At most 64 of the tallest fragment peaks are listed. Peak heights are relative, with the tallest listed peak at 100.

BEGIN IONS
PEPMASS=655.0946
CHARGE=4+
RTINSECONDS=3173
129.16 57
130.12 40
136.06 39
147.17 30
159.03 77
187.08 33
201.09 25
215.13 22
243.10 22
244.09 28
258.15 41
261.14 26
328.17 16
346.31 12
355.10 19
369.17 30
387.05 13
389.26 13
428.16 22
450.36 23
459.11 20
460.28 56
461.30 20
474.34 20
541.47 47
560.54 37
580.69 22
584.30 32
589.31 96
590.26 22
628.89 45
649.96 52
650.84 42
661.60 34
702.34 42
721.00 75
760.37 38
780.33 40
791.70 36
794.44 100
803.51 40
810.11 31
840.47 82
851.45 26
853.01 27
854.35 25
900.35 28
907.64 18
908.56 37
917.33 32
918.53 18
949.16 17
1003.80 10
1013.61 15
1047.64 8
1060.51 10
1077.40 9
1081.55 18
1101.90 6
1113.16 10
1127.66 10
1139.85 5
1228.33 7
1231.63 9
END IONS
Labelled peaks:
y1-H2O: 129.16
y1: 147.17
y2-H2O: 243.10
y2-NH3: 244.09
y2: 261.14
b3: 328.17
y3: 389.26
y4: 460.28
y4 iso1: 461.30
y5: 589.31
y5 iso1: 590.26
b11^2+: 628.89
y6: 702.34
b13^2+: 721.00
b14^2+: 794.44
y7: 803.51
y16-H2O^2+ or b16^2+: 907.64
y8: 917.33
y8 iso1: 918.53
b9: 1013.61
y19^2+: 1081.55
b10: 1127.66
y11-NH3: 1231.63
Putative peptide: KAQEEEAKVNEIAFINTLEAQNK
Est. probability: 99%
Formula: C113H185N31O40
Mass error: +3.7 ppm
Explained intensity: 41%
Bond coverage: 15 of 22
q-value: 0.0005
Species: Mus musculus
Precursor neutral mass: 2616.349 Da
Residues the ladder does not order: K1-Q3, E5-V9, I12-A13

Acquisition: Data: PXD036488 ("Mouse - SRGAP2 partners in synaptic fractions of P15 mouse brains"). Sample species: Mus musculus. The sample: strain: Swiss; material: brain synaptic membrane fraction; time: postnatal day 15; extract: co-immunoprecipitation, on-bead tryptic digest. The peptides come from proteins digested with trypsin. The instrument in this experiment was Orbitrap Fusion; ions were fragmented by HCD. Fragments were measured at unit resolution, so match them within 0.5 m/z.